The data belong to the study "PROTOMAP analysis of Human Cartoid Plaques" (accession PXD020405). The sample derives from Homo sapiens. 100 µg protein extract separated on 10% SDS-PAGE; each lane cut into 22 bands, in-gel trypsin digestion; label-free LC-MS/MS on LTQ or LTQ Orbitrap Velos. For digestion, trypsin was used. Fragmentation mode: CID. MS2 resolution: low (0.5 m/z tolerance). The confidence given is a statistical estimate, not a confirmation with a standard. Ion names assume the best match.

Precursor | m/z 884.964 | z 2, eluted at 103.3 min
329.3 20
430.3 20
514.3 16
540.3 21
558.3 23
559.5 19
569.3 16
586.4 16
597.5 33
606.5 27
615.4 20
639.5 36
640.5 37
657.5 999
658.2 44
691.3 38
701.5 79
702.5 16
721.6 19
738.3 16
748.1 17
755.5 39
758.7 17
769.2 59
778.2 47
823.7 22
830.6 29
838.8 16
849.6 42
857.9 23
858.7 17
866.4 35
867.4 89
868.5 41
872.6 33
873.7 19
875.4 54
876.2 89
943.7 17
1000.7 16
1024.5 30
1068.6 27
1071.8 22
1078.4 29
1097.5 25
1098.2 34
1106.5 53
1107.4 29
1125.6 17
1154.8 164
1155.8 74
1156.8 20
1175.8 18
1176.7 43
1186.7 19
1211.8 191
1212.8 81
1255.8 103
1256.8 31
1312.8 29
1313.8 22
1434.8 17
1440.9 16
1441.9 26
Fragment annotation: nothing assigned
Proposed sequence: unknown
Neutral mass: 1767.913 Da